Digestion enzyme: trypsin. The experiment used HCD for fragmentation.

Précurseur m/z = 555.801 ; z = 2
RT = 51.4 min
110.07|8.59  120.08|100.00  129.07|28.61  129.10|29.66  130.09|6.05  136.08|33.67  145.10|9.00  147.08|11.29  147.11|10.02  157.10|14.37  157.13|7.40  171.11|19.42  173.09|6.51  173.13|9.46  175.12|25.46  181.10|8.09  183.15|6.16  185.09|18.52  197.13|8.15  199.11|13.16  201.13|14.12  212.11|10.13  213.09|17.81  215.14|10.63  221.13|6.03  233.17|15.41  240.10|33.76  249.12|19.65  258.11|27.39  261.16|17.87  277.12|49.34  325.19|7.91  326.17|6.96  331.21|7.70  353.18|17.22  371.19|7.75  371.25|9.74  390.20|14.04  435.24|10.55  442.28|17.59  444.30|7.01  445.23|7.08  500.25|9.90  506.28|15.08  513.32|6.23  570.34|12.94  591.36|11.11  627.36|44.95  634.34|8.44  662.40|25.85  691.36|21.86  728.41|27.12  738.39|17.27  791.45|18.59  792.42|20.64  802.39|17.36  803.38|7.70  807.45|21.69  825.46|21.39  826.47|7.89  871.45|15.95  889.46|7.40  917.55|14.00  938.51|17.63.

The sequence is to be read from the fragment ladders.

The 2+ precursor ion, m/z 555.801, has neutral mass 1109.587 Da.

Take water plus a proton (19.018) as the start and read the y series from the C-terminus:
y1 175.12: +156.10 = R
y? 331.21: +156.09 = perhaps R, or G + V (order unknown)
y? 444.30: +113.09 = L/I
y? 591.36: +147.06 = F
y? 662.40: +71.04 = A
y? 791.45: +129.05 = E
y? 938.51: +147.06 = F
Going from the last y ion to the whole peptide (MH+): 172.08 = perhaps A + T (order unknown)

Together the steps give [gap 172.08]FEAFL[gap 156.09]R, with each open stretch written as its mass. Leu and Ile weigh the same, so both are written L.

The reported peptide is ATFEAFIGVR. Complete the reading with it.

Gap 172.08 -> AT (172.085)
Gap 156.09 -> GV (156.090)
The whole peptide comes to 1109.587 Da, against 1109.587 measured.

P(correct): 99%
Annotation: 120.08 (imm. F), 662.40 (y6), 175.12 (y1), 791.45 (y7), 938.51 (y8), 591.36 (y5), 145.10 (a2), 331.21 (y3), 444.30 (y4), 173.09 (b2)